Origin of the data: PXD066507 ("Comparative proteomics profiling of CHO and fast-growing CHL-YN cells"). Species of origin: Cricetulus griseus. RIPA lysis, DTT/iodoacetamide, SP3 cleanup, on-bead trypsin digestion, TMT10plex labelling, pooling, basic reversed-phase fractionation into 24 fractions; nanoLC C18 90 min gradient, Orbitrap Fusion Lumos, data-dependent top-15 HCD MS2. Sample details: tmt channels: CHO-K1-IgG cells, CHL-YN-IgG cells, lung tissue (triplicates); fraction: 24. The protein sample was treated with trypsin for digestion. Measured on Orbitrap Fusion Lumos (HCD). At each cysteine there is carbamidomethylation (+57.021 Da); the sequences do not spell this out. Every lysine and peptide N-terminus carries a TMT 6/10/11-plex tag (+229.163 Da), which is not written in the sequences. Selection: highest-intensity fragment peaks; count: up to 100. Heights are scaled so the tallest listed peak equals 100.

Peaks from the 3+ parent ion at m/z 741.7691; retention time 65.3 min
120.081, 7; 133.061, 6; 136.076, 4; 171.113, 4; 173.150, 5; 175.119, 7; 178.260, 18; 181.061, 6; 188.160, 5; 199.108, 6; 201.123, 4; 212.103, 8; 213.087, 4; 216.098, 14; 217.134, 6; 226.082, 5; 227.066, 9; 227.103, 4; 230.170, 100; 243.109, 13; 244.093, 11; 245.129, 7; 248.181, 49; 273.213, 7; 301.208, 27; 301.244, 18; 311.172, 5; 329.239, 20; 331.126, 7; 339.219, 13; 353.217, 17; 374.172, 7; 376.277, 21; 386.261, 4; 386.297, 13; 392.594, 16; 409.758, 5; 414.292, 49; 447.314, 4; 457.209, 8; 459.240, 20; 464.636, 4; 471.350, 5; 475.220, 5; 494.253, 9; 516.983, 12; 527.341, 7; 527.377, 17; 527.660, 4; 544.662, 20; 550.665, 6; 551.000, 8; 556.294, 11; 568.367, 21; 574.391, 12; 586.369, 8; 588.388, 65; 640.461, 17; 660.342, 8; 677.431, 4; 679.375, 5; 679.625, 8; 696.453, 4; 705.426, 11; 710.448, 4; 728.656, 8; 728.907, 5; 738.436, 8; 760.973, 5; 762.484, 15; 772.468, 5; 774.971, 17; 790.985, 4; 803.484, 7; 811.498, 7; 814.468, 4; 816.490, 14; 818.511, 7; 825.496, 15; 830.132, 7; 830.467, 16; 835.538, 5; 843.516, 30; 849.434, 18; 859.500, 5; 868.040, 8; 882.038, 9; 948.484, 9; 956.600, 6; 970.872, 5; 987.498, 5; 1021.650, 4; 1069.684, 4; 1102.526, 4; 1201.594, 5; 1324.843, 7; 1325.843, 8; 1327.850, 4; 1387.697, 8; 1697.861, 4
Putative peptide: ALPGHLKPFETLLSQN
ID confidence: very high
Runners-up: n/a
Modifications: only the fixed ones
Monoisotopic mass: 2222.2829 Da
Precursor mass error: +1.2 ppm
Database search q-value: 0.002
Measured neutral mass: 2222.285 Da
Termini: one end was not made by the enzyme
Order taken from the database: P3-G4, P8-F9, L13-Q15
Fragment assignments: 230.17: intact tag, 588.39: b7++, 414.29: b2, 301.21: b1, 568.37: b4, 774.97: b10++, 353.22: b5++, 762.48: int PGHLK, 825.50: b11++, 816.49: b11-H2O++, 243.11: y2-H2O, 386.30: a2, 705.43: b5, 244.09: y2-NH3, 882.04: b12++, 374.17: int PFE, 818.51: b6, 120.08: Imm-F, 331.13: y3-NH3, 273.21: a1, 133.06: y1, 409.76: b6++, 475.22: int PFET, 710.45: b9++, 677.43: a5